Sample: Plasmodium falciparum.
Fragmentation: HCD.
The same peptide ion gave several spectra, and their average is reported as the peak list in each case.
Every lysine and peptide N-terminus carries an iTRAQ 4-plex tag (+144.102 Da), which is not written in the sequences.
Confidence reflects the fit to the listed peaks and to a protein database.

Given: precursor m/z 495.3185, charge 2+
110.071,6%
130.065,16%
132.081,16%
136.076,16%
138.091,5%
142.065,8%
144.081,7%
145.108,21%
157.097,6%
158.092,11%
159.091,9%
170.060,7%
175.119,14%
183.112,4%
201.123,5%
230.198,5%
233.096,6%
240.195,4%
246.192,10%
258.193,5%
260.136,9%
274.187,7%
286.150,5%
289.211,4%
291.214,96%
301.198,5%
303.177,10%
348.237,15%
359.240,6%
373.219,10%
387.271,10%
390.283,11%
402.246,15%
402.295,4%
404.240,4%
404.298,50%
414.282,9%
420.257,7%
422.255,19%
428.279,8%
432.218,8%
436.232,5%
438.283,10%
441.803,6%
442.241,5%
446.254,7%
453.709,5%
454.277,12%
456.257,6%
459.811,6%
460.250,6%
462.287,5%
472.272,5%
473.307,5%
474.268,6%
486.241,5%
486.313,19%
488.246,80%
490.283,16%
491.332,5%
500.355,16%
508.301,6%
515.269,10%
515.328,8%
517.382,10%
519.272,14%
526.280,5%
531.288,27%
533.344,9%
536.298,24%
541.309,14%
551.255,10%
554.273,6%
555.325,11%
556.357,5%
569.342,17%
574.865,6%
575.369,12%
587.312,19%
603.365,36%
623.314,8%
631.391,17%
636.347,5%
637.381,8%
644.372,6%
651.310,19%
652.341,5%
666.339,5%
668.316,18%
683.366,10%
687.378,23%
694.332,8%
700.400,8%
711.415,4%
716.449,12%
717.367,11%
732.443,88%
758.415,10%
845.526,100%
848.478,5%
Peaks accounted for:
y_1 175.119
y_2 274.187
y_3 387.271
y_4 500.355
y_5 631.391
y_6 732.443
b_1 258.193
b_2 359.240
b_3 490.283
b_4 603.365
b_5 716.449
y_1-NH3 158.092
b_3-H2O 472.272
a_1 230.198
a_3 462.287
a_4 575.369
parent-H2O++ 486.313
whole tag 145.108
Potential peptides:
  LTMLLVR, probability 99%
PTMs: only the fixed ones
Chemical formula: C42[13C]3H84N11[15N]O10S
Theoretical neutral mass: 988.6225 Da
Intensity explained: 23%